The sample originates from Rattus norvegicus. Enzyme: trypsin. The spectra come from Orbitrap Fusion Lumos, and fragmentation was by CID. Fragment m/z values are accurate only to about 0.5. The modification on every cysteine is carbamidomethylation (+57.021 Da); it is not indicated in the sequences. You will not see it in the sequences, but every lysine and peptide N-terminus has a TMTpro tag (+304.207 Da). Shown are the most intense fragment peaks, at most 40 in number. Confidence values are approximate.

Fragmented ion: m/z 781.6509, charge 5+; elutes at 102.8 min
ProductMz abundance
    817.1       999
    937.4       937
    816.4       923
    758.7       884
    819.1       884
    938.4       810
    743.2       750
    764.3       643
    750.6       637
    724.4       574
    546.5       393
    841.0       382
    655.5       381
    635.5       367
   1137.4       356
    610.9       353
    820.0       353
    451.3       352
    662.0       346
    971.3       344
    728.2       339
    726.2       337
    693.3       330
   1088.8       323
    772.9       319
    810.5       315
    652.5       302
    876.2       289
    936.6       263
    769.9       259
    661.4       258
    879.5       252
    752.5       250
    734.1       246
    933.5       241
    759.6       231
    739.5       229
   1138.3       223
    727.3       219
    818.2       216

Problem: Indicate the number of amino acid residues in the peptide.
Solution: The peptide has 23 residues.

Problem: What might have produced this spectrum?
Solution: LKEQLTYFPPDTLLHDDKLGSEK
Confidence: secure, 99%
Also possible: none

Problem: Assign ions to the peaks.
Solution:
m/z 758.7: y15+++
m/z 819.1: y9++
m/z 743.2: b7++
m/z 724.4: y4+
m/z 841.0: b16+++
m/z 655.5: y12+++
m/z 1137.4: y15++
m/z 610.9: b5++
m/z 451.3: y1+
m/z 971.3: b11++
m/z 726.2: y14+++
m/z 1088.8: y14++
m/z 661.4: b6++
m/z 879.5: b17+++
m/z 734.1: b7-H2O++
m/z 933.5: y19+++

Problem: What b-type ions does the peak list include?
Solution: b5, b6, b7, b11, b16 and b17.